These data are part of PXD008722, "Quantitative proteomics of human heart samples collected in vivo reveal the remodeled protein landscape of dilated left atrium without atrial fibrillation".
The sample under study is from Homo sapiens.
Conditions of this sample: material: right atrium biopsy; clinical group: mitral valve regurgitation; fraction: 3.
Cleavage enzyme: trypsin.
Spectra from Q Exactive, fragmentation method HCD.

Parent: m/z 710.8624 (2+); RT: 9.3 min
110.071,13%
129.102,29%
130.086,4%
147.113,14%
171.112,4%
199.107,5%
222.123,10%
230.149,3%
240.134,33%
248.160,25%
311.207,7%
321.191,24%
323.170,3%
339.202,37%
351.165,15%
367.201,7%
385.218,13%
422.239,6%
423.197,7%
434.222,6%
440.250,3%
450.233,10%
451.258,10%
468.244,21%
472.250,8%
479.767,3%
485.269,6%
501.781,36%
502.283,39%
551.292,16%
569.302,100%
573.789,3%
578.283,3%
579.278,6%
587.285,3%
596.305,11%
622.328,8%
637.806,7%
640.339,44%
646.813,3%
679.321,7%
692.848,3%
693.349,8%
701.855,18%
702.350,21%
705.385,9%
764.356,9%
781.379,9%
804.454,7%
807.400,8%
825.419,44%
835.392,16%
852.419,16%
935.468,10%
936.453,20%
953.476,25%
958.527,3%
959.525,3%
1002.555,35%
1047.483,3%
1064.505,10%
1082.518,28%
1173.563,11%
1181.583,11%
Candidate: [Gln->pyro-Glu]-QKVEQNAAPSHTK 99%
Mods: cyclisation to pyroglutamate on the N-terminus; Elemental formula: C60H97N19O21; Calculated monoisotopic mass: 1419.7106 Da; Intensity explained: 75%; Backbone bonds with an ion: 10 of 12; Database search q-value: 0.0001; Protein match: Small ribosomal subunit protein uS11m (MRPS11, P82912); Residues: 47-59; Organism: Homo sapiens
What each peak is:
mz,ion
569.302,y5
825.419,y8
640.339,y6
339.202,b3
240.134,b2
129.102,y1-H2O
1082.518,y10
248.160,y2
953.476,y9
321.191,b3-H2O
468.244,b4
702.350,p-NH3^2+
936.453,y9-NH3
701.855,p-H2O^2+
551.292,y5-H2O
852.419,b8
835.392,b8-NH3
147.113,y1
110.071,Imm-H
385.218,y3
1173.563,b11
1181.583,y11
596.305,b5
935.468,y9-H2O
450.233,b4-H2O
222.123,b2-H2O
1064.505,y10-H2O
764.356,b7-NH3
781.379,b7
622.328,y6-H2O
472.250,y4
311.207,a3
637.806,b12^2+
423.197,internal PSHT
485.269,internal KVEQ
579.278,b5-NH3
130.086,y1-NH3
587.285,b11^2+
230.149,y2-H2O
440.250,a4